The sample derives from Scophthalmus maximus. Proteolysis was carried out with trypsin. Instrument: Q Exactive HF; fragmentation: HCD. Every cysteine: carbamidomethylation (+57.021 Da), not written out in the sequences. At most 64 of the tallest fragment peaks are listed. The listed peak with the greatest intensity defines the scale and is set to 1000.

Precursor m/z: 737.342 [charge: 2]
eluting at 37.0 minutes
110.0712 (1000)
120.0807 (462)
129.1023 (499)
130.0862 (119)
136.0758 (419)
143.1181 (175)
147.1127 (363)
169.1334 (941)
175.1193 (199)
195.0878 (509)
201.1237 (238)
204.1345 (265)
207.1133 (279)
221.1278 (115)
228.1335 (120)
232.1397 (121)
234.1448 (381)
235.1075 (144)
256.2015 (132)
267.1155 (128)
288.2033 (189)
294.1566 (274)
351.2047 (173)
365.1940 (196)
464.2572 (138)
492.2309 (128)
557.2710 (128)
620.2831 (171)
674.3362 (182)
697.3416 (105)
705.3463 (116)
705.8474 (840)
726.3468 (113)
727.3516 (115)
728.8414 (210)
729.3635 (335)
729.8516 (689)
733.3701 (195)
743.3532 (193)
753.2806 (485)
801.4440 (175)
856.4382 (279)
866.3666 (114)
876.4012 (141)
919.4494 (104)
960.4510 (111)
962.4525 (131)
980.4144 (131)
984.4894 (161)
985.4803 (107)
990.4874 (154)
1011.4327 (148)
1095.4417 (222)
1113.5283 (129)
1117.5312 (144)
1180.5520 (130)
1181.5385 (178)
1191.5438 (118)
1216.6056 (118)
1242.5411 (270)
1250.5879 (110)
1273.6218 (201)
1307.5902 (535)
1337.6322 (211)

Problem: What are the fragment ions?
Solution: H immonium at 110.07, b2 at 195.09, y1-H2O at 129.10, F immonium at 120.08, Y immonium at 136.08, y1 at 147.11, b3 at 294.16, y2 at 204.13, parent-NH3++ at 728.84, b4 at 365.19, y3 at 351.20, b5 at 464.26, int. GVA at 228.13, y1-NH3 at 130.09, parent-CH4SO++ at 705.35

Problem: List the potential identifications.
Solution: HGVAVFDM[+15.9949]SYFGK
Conf.: probable